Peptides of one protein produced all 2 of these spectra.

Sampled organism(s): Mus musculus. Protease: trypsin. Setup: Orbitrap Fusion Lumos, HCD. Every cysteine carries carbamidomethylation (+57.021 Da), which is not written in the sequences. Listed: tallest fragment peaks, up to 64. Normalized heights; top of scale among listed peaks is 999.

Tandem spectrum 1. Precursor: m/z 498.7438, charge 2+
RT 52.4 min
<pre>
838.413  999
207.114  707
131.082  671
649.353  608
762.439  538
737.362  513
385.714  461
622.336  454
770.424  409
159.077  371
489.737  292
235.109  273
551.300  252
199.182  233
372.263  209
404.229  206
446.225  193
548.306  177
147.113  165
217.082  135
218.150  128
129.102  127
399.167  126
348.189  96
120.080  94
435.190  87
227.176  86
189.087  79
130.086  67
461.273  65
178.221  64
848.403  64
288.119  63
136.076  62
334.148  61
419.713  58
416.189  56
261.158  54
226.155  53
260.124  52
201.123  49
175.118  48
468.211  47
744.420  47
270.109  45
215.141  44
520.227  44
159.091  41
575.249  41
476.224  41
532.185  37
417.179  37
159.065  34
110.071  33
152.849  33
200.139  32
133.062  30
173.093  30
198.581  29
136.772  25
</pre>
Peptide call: SATDAFWAK
How sure: 99%
Alternatives: nothing close
Matched peaks:
y1 +K 147.113
y2 +A 218.150
y3 +W 404.229
y4 +F 551.300
y5 +A 622.336
y6 +D 737.362
y7 +T 838.413
y7++ 419.713
b2 +SA 159.077
b3 +T 260.124
y1-H2O 129.102
y1-NH3 130.086
y2-H2O 200.139
y2-NH3 201.123
y8-H2O++ 446.225
b6-H2O 575.249
a2 131.082
prec-H2O++ 489.737
int. AT 173.093
int. TD-CO 189.087
int. TD 217.082
int. ATD-H2O 270.109
int. ATD 288.119
int. TDAF 435.190
F immonium 120.080
W immonium 159.091

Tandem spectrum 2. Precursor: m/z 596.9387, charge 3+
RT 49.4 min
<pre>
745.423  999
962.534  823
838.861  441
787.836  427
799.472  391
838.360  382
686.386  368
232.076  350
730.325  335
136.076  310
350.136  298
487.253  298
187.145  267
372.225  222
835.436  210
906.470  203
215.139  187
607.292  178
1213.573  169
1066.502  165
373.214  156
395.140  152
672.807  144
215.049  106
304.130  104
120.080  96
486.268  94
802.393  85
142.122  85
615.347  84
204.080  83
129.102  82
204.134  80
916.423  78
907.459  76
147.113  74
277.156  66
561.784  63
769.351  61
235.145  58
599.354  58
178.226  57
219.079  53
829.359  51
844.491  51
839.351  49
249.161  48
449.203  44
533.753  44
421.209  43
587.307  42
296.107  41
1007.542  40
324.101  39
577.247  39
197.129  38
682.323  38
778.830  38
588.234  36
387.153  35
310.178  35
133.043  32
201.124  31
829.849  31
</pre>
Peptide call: ITDN[+0.9840]MFCAGYKPGEGK
How sure: 99%
Alternatives: nothing close
Matched peaks:
y1 +K 147.113
y2 +G 204.134
y5 +PGE 487.253
y6 +K 615.347
y8 +GY 835.436
y9 +A 906.470
y10 +C 1066.502
y10++ 533.753
y11 +F 1213.573
y11++ 607.292
y12++ +M 672.807
y13++ +N[+0.9840] 730.325
y14++ +D 787.836
y15++ +T 838.360
b2 +IT 215.139
y1-H2O 129.102
y14-H2O++ 778.830
y15-H2O++ 829.359
y15-NH3++ 829.849
b2-H2O 197.129
a2 187.145
F immonium 120.080
C(cam) immonium 133.043
Y immonium 136.076
y15++ isotope 838.861

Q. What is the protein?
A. Prothrombin (F2, P00735, Bos taurus).

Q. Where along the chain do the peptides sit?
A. SATDAFWAK (79-87), ITDNMFCAGYKPGEGK (547-562).

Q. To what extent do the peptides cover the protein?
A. The sequence coverage is 25 of 625 residues, equal to 4%.